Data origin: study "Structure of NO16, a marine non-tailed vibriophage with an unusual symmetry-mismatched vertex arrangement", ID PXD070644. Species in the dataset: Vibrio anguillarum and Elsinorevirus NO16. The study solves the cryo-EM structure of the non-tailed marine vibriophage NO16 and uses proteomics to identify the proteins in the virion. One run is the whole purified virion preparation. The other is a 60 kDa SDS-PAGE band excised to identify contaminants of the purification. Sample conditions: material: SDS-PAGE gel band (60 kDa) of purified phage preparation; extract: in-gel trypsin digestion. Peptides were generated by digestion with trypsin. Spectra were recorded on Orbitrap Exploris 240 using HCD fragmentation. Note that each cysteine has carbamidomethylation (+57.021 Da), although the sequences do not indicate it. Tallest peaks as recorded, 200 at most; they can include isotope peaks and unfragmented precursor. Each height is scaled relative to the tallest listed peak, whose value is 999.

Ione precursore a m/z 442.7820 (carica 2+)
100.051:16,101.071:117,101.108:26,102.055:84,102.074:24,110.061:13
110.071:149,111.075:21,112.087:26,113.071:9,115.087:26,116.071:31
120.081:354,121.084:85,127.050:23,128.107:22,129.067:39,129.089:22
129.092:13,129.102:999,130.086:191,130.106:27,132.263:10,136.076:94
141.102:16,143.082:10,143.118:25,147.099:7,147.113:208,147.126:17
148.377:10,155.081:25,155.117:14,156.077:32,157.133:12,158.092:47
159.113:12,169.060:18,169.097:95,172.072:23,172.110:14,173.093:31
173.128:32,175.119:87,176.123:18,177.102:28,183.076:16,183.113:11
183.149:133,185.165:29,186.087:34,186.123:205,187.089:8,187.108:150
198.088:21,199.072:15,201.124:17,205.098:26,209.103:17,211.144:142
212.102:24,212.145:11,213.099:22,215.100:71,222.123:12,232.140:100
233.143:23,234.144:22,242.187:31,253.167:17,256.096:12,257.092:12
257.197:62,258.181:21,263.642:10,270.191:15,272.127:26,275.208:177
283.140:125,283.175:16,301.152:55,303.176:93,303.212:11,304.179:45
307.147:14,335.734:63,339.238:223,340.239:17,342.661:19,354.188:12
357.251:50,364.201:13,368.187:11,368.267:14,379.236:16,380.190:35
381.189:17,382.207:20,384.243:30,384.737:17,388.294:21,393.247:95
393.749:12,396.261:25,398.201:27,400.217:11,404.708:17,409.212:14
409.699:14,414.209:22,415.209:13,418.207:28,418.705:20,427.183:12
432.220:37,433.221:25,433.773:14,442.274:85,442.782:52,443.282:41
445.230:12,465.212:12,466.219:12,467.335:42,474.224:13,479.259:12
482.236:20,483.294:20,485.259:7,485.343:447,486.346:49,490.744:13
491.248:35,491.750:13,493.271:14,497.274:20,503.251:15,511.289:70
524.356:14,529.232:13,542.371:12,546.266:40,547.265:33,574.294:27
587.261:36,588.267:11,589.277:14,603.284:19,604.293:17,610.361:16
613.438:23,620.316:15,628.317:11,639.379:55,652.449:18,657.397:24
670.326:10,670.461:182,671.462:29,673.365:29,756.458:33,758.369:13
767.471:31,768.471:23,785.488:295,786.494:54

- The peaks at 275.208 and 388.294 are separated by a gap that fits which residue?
  It works out to 113.086, which fits leucine or isoleucine (L/I) (residue mass 113.084).

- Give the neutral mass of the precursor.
  The expression (m/z − 1.00728) × 2 evaluates to 883.549 Da.

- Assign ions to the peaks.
  147.113 y1 +K
275.208 y2 +K
388.294 y3 +I
485.343 y4 +P
613.438 y5 +K
670.461 y6 +G
335.734 y6++
785.488 y7 +D
393.247 y7++
215.100 b2 +VD
272.127 b3 +G
400.217 b4 +K
497.274 b5 +P
610.361 b6 +I
129.102 y1-H2O
130.086 y1-NH3
257.197 y2-H2O
258.181 y2-NH3
467.335 y4-H2O
767.471 y7-H2O
384.243 y7-H2O++
384.737 y7-NH3++
382.207 b4-H2O
479.259 b5-H2O
187.108 a2
433.773 parent-H2O++
442.782 parent++
283.175 internal GKP
301.152 internal DGK
339.238 internal KPI
396.261 internal GKPI
398.201 internal DGKP
101.108 immonium K
130.106 y1-H2O M+1
340.239 internal KPI M+1
393.749 y7++ M+1
443.282 parent++ M+1
486.346 y4 M+1
671.462 y6 M+1
768.471 y7-H2O M+1
786.494 y7 M+1

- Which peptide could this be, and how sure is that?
  1. VDGKPIKK, secure, 99%

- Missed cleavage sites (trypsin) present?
  1: after K7.

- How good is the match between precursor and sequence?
  Compared with the calculated m/z (442.7818), the error amounts to +0.4 ppm.

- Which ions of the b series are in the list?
  b2, b3, b4, b5 and b6.